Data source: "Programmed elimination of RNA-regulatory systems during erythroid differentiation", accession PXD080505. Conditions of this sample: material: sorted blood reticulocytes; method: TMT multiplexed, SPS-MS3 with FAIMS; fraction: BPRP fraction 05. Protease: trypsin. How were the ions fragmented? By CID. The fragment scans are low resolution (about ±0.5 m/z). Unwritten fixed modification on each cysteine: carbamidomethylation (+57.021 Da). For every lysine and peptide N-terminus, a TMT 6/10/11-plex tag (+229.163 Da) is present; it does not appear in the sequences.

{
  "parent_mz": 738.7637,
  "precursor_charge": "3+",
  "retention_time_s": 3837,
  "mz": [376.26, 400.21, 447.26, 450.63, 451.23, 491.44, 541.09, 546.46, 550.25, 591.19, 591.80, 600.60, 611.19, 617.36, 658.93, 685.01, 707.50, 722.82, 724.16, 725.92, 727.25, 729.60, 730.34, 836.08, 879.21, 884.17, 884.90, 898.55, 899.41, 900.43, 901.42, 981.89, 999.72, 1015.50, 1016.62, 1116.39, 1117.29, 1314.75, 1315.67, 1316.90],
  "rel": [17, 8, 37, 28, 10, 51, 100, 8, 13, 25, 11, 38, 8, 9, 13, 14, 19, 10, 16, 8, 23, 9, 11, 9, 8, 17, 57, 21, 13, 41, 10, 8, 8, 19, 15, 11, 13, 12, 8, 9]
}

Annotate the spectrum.
541.09 -> b9-H2O++, 884.90 -> b15++, 491.44 -> b8-H2O++, 900.43 -> y6, 600.60 -> b10++, 447.26 -> y2, 450.63 -> y6++, 898.55 -> b7, 1015.50 -> y7, 376.26 -> y1, 1016.62 -> y7 13C, 899.41 -> b7 13C, 658.93 -> y10++, 1314.75 -> b11, 901.42 -> y6 13C, 546.46 -> y3, 1315.67 -> b11 13C, 400.21 -> b6++, 999.72 -> b8, 611.19 -> b4-H2O

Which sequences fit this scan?
QSALVAVTVTDPEQVAK
Estimated probability: 0.99

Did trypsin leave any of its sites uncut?
There are none.

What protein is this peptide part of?
Telomere length regulation protein TEL2 homolog (Telo2, Q9DC40, Mus musculus), residues 578 to 594 (not unique: other genes encoding it, 1).

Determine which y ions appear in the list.
y1, y2, y3, y6, y7 and y10.